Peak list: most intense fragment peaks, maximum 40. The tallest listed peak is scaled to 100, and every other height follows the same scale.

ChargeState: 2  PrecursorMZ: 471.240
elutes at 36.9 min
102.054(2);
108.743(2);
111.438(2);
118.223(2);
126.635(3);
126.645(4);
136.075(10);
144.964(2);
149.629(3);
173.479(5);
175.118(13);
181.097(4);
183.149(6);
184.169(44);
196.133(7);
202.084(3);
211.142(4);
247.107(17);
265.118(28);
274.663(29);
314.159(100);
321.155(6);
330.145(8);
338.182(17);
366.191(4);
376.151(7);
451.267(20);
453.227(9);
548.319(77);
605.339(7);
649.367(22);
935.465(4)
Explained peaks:
ion	m/z
y1 +R	175.12
y2 +Y	338.18
y3 +L	451.27
y4 +P	548.32
y4 2+	274.66
y5 +T	649.37
y2-NH3	321.16
b3-H2O	376.15
a1	102.05
a2	265.12
int. PL-CO	183.15
int. PL	211.14
imm Y	136.08
Rank 1: EYTPLYR
Confidence: 99%
Modified residues: none | Formula: C44H64N10O13 | Calculated mass: 940.4654 Da | Matched intensity: 51% | Cleavages seen: 5 of 6 | Taxon: Mytilus edulis | Order taken from the database: E1-Y2

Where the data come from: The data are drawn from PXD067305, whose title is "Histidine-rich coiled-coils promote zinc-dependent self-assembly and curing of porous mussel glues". Source organism: Mytilus edulis. Cleaved with trypsin. Measured on Orbitrap Fusion.